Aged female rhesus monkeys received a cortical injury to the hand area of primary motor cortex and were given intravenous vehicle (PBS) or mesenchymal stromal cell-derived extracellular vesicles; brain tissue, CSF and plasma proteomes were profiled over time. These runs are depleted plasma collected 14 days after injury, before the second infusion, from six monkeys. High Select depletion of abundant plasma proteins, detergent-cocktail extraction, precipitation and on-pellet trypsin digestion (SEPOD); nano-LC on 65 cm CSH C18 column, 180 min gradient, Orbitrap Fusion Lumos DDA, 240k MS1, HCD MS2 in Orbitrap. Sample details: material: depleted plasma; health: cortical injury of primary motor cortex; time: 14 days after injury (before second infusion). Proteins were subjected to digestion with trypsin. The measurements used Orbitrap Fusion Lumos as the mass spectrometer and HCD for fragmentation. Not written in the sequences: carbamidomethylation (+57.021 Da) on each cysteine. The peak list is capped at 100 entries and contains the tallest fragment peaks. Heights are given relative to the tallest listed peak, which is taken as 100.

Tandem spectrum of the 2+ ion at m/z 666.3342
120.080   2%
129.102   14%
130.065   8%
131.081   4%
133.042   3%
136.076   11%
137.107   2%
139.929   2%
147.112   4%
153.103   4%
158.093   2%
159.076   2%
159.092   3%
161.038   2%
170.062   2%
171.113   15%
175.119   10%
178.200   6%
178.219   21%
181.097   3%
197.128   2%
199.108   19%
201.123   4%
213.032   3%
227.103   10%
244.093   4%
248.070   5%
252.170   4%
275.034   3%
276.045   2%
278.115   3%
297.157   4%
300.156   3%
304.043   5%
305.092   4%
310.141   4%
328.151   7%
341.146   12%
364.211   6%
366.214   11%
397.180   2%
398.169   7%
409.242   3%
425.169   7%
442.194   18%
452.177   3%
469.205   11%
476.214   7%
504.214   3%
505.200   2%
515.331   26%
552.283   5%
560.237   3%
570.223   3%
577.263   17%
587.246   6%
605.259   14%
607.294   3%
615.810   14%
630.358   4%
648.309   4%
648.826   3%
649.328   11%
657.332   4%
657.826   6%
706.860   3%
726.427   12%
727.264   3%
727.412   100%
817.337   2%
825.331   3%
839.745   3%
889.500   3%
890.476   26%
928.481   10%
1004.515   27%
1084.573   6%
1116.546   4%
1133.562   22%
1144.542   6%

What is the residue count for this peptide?
A total of 12 residues.

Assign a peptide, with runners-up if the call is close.
TPENYPN(+0.98)GGLIR
Match confidence: almost certain, 99%
Other contenders: none in contention

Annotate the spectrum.
136.08 imm. Y | 158.09 y1-NH3 | 171.11 a2 | 175.12 y1 | 181.10 b2-H2O | 199.11 b2 | 227.10 int PE | 244.09 int EN | 278.12 int NY | 300.16 a3 | 310.14 b3-H2O | 328.15 b3 | 341.15 int PEN | 364.21 y7^2 | 425.17 b4-NH3 | 442.19 b4 | 515.33 y5 | 577.26 a5 | 587.25 b5-H2O | 605.26 b5 | 607.29 y11-NH3^2 | 615.81 y11^2 | 630.36 y6 | 657.33 prec-H2O^2 | 657.83 prec-NH3^2 | 727.41 y7 | 817.34 b7 | 890.48 y8 | 1004.52 y9 | 1116.55 y10-NH3 | 1133.56 y10

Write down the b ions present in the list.
b2, b3, b4, b5 and b7.

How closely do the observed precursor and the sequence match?
m/z (calc) = 666.3331; error = +1.6 ppm.

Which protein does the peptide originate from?
Apolipoprotein(a) (LPA, P14417), residues 85 to 96; the same sequence is also encoded elsewhere (other genes: 1).